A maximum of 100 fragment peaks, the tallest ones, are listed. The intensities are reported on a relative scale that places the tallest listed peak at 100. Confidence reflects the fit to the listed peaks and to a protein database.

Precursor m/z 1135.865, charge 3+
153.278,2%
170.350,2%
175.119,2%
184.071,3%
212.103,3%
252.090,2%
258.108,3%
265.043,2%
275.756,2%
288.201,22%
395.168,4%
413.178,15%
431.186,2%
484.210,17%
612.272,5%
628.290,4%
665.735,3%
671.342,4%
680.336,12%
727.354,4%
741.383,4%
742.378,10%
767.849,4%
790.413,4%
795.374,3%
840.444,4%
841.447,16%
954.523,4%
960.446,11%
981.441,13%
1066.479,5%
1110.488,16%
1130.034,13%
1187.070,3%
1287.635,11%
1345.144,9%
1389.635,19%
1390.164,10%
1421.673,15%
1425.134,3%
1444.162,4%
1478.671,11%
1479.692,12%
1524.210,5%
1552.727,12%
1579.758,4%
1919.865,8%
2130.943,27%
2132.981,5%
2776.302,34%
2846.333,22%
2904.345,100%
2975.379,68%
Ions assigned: y26 (2904.345), y27 (2975.379), y24 (2776.302), y18 (2130.943), y2 (288.201), b7-H2O (484.210), y8 (1110.488), b6-H2O (413.178), y11 (1421.673), y7 (981.441), y19 2+ (1130.034), y27-NH3 2+ (1479.692), y5 (680.336), y16 2+ (960.446), y22 2+ (1287.635), y12 (1478.671), y23 2+ (1345.144), y16 (1919.865), b9-H2O (612.272), y26-NH3 2+ (1444.162), y13 (1579.758), y6 (795.374), b3-H2O (184.071), int(PN) (212.103), b6 (431.186), y1 (175.119)
Putative peptide: GSGTGAAGASDTTIKPNPENTGPTLEWDNYDLR
Confidence: 0.99
Other candidates: none
PTMs: none | Monoisotopic mass: 3404.5757 Da | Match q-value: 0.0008 | Measured neutral mass: 3404.573 Da

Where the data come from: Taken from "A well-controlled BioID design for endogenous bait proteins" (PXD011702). This one is from Homo sapiens. Experimental condition: strain: HCT116; material: cells; treatment: doxorubicin and biotin; dose: doxorubicin 1 µM; biotin 50 µM; time: 24 h; medium: McCoy's 5A with dialyzed FBS; extract: streptavidin enrichment of biotinylated proteins. Cleavage enzyme: trypsin. Spectrometer: Q Exactive. Fragment m/z values are singly charged equivalents where a charge could be assigned, and as recorded otherwise.